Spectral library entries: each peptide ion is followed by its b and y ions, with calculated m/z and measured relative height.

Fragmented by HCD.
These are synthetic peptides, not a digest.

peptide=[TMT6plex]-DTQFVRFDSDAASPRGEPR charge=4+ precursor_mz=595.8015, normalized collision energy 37
175.1190|15 (y1+)
272.1717|100 (y2+)
345.1971|7 (b1+)
356.1985|2 (y6++)
446.2448|2 (b2+)
458.2358|4 (y4+)
470.7516|25 (y9++)
488.7743|4 (b6++)
528.2651|1 (y10++)
571.7811|8 (y11++)
574.3034|11 (b3+)
619.8220|12 (b8++)
629.2946|3 (y12++)
641.6568|2 (b15+++)
660.6639|2 (b16+++)
663.3380|2 (b9++)
679.3363|4 (y18+++)
702.8287|5 (y13++)
703.6782|24 (b17+++)
720.8515|28 (b10++)
721.3718|26 (b4+)
736.0291|1 (b18+++)
756.3701|7 (b11++)
791.8886|5 (b12++)
820.4402|2 (b5+)
835.4046|2 (b13++)

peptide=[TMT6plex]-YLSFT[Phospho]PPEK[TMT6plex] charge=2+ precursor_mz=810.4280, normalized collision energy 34
350.2156|1 (y4++)
376.2757|18 (y1+)
393.2336|21 (b1+)
505.3183|3 (y2+)
506.3176|17 (b2+)
593.3496|12 (b3+)
602.3711|14 (y3+)
699.4238|100 (y4+)
740.4180|7 (b4+)

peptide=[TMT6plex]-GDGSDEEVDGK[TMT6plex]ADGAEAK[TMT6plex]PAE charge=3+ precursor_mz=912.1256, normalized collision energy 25
287.1917|2 (b1+)
316.1503|6 (y3+)
402.2186|25 (b2+)
546.2721|1 (b4+)
661.2991|15 (b5+)
673.4082|3 (y4+)
744.4453|9 (y5+)
772.9379|2 (y11++)
774.3831|11 (b11++)
790.3416|3 (b6+)
801.4486|100 (y12++)
809.9017|10 (b12++)
858.9620|4 (y13++)
867.4152|79 (b13++)
873.4879|2 (y6+)
895.9259|2 (b14++)
908.4963|4 (y14++)
919.3842|3 (b7+)
931.4445|3 (b15++)
944.5250|1 (y7+)
973.0176|2 (y15++)
995.9657|5 (b16++)
1001.5465|20 (y8+)
1018.4526|1 (b8+)
1031.4843|1 (b17++)
1037.5388|7 (y16++)
1116.5735|1 (y9+)
1133.4796|12 (b9+)

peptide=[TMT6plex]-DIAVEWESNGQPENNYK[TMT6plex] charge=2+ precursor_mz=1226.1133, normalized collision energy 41
345.1971|93 (b1+)
376.2757|30 (y1+)
458.2812|60 (b2+)
529.3184|100 (b3+)
539.3391|21 (y2+)
628.3867|45 (b4+)
653.3820|11 (y3+)
757.4293|55 (b5+)
767.4249|12 (y4+)
896.4675|3 (y5+)
943.5087|9 (b6+)
993.5203|26 (y6+)
1072.5513|8 (b7+)
1159.5833|2 (b8+)
1178.6003|2 (y8+)
1330.6477|2 (b10+)
1458.7063|2 (b11+)

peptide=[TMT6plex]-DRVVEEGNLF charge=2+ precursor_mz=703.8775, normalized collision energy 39
166.0863|26 (y1+)
279.1703|11 (y2+)
345.1971|17 (b1+)
414.7425|26 (b5++)
479.2638|31 (b6++)
501.2982|10 (b2+)
507.7745|39 (b7++)
564.7960|100 (b8++)
600.3667|3 (b3+)
621.3380|9 (b9++)
699.4351|4 (b4+)
828.4777|8 (b5+)
957.5203|8 (b6+)
1014.5417|11 (b7+)
1062.5579|3 (y9+)
1128.5847|28 (b8+)

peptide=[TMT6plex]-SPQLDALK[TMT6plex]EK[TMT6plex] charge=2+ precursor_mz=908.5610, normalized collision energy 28
317.2022|81 (b1+)
376.2757|29 (y1+)
505.3183|20 (y2+)
523.8524|43 (y5++)
542.3136|17 (b3+)
581.3658|5 (y6++)
637.9078|5 (y7++)
655.3976|10 (b4+)
656.4055|8 (b8++)
720.9268|12 (b9++)
750.4635|100 (y9++)
770.4246|62 (b5+)
841.4617|15 (b6+)
862.5762|30 (y3+)
954.5458|16 (b7+)
975.6603|12 (y4+)
1046.6974|73 (y5+)
1161.7244|27 (y6+)
1274.8083|13 (y7+)
1311.8037|8 (b8+)
1402.8669|5 (y8+)
1440.8462|12 (b9+)
1499.9198|64 (y9+)

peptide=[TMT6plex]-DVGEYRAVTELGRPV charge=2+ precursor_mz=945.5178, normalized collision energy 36
215.1390|18 (y2+)
345.1971|14 (b1+)
371.2401|2 (y3+)
428.2616|3 (y4+)
444.2656|3 (b2+)
541.3456|15 (y5+)
630.3297|13 (b4+)
630.8566|19 (y11++)
670.3882|2 (y6+)
675.3486|5 (b10++)
723.8886|14 (y13++)
731.8906|3 (b11++)
760.4013|3 (b12++)
771.4359|10 (y7+)
773.4229|100 (y14++)
793.3929|2 (b5+)
838.4519|29 (b13++)
870.5043|5 (y8+)
886.9783|2 (b14++)
941.5414|9 (y9+)
949.4941|2 (b6+)
1260.7059|3 (y11+)
1349.6898|4 (b10+)
1519.7954|2 (b12+)

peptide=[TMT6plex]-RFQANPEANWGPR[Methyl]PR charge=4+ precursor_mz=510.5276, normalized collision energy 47
136.5895|1 (y2++)
175.1190|35 (y1+)
193.6393|12 (b1++)
267.1735|3 (b2++)
270.1743|3 (y4++)
272.1717|34 (y2+)
298.6850|5 (y5++)
331.2028|13 (b3++)
366.7213|11 (b4++)
386.2713|5 (b1+)
391.7246|5 (y6++)
423.7428|100 (b5++)
448.7461|5 (y7++)
472.2692|20 (b6++)
484.2647|17 (y8++)
533.3397|27 (b2+)
536.7905|45 (b7++)
548.7859|9 (y9++)
572.3090|15 (b8++)
596.3627|5 (y5+)
597.3123|11 (y10++)
629.3305|8 (b9++)
661.3983|6 (b3+)
732.4354|8 (b4+)
846.4783|18 (b5+)
1072.5737|4 (b7+)

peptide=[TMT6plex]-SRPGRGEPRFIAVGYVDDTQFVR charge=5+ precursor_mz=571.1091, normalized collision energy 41
175.1190|100 (y1+)
237.1553|4 (b2++)
274.1874|24 (y2+)
314.1924|3 (b4++)
317.2022|3 (b1+)
323.8524|2 (b7+++)
356.2033|2 (b8+++)
392.2430|5 (b5++)
408.2371|16 (b9+++)
420.7537|5 (b6++)
421.2558|41 (y3+)
457.2599|9 (b10+++)
473.3033|6 (b2+)
485.2750|17 (b7++)
494.9546|11 (b11+++)
518.6336|16 (b12+++)
533.8014|3 (b8++)
549.3143|21 (y4+)
551.6564|10 (b13+++)
570.6636|21 (b14+++)
611.8519|2 (b9++)
625.0180|2 (b15+++)
627.3776|2 (b4+)
650.3621|29 (y5+)
696.3831|2 (b17+++)
741.9282|4 (b11++)
765.3890|10 (y6+)
777.4467|5 (b12++)
855.4917|5 (b14++)
880.4159|12 (y7+)

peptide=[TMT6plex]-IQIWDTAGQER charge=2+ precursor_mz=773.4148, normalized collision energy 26
175.1190|27 (y1+)
304.1616|3 (y2+)
343.2543|47 (b1+)
432.2201|2 (y3+)
471.3128|32 (b2+)
489.2416|6 (y4+)
560.2787|5 (y5+)
584.3969|28 (b3+)
661.3264|100 (y6+)
770.4763|11 (b4+)
776.3533|13 (y7+)
885.5032|82 (b5+)
962.4326|30 (y8+)
986.5508|9 (b6+)
1057.5880|13 (b7+)
1075.5167|19 (y9+)
1114.6094|7 (b8+)
1203.5753|41 (y10+)
1242.6680|6 (b9+)
1371.7106|14 (b10+)

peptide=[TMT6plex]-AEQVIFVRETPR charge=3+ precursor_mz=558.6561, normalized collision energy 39
175.1190|30 (y1+)
272.1717|15 (y2+)
301.2073|12 (b1+)
329.6852|3 (y5++)
373.2194|18 (y3+)
379.2194|5 (y6++)
430.2499|29 (b2+)
452.7536|4 (y7++)
502.2620|14 (y4+)
509.2956|3 (y8++)
558.3085|100 (b3+)
586.8531|9 (b8++)
622.8591|12 (y10++)
651.3744|6 (b9++)
657.3769|58 (b4+)
687.3804|8 (y11++)
701.8983|7 (b10++)
750.4246|7 (b11++)
757.4315|1 (y6+)
770.4610|16 (b5+)
904.4999|2 (y7+)
917.5294|5 (b6+)
1017.5840|2 (y8+)
1116.6523|1 (y9+)

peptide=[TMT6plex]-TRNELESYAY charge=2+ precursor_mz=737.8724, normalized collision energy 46
182.0812|100 (y1+)
253.1183|16 (y2+)
331.2179|20 (b1+)
422.2479|28 (b5++)
486.7692|89 (b6++)
487.3190|15 (b2+)
530.2852|23 (b7++)
601.3619|16 (b3+)
730.4045|49 (b4+)
843.4886|16 (b5+)
972.5312|36 (b6+)
1059.5632|11 (b7+)

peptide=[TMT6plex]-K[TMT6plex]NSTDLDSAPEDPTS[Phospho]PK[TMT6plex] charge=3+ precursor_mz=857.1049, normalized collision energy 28
351.2392|1 (b2++)
376.2757|4 (y1+)
419.7173|10 (y5++)
473.3285|59 (y2+)
477.2308|2 (y6++)
502.7925|23 (b5++)
559.3345|7 (b6++)
590.2784|29 (y8++)
616.8480|41 (b7++)
625.7970|5 (y9++)
660.3640|25 (b8++)
695.8826|80 (b9++)
744.4089|4 (b10++)
808.9302|28 (b11++)
838.4273|25 (y5+)
866.4437|100 (b12++)
953.4542|2 (y6+)
1179.5496|6 (y8+)
1232.6887|2 (b7+)
1390.7578|10 (b9+)

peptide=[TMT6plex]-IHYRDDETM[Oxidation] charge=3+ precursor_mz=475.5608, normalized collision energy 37
166.0532|35 (y1+)
240.6602|5 (b2++)
267.1009|5 (y2+)
343.2543|18 (b1+)
400.2425|4 (b4++)
457.7559|13 (b5++)
480.3132|18 (b2+)
515.2694|100 (b6++)
579.7907|29 (b7++)
630.3145|4 (b8++)
643.3765|4 (b3+)